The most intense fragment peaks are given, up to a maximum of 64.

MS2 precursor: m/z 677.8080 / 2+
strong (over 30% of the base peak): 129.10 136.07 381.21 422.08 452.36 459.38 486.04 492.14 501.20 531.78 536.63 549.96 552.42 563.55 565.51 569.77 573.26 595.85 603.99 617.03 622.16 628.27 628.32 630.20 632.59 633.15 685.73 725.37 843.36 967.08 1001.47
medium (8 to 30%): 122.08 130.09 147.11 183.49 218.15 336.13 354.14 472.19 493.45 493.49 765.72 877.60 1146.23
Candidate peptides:
  TDHNFDLMYAK, probability 99%
Mods: none | Formula: C60H87N15O19S | Monoisotopic mass: 1353.6023 Da | Intensity explained: 19% | Cleavages seen: 6 of 10 | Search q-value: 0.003 | Measured neutral mass: 1353.601 Da | Stretches of unproven order: T1-D2, N4-L7
Ion assignments: 147.11 [y1 +K], 218.15 [y2 +A], 381.21 [y3 +Y], 1001.47 [y8], 569.77 [y9++ +H], 354.14 [b3 +TDH], 843.36 [b7], 129.10 [y1-H2O], 130.09 [y1-NH3], 336.13 [b3-H2O], 136.07 [immonium Y]

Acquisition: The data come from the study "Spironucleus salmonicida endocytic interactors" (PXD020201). The sample is from Spironucleus salmonicida. The proteins had been digested by trypsin. The experiment used Orbitrap Fusion Lumos as its mass spectrometer.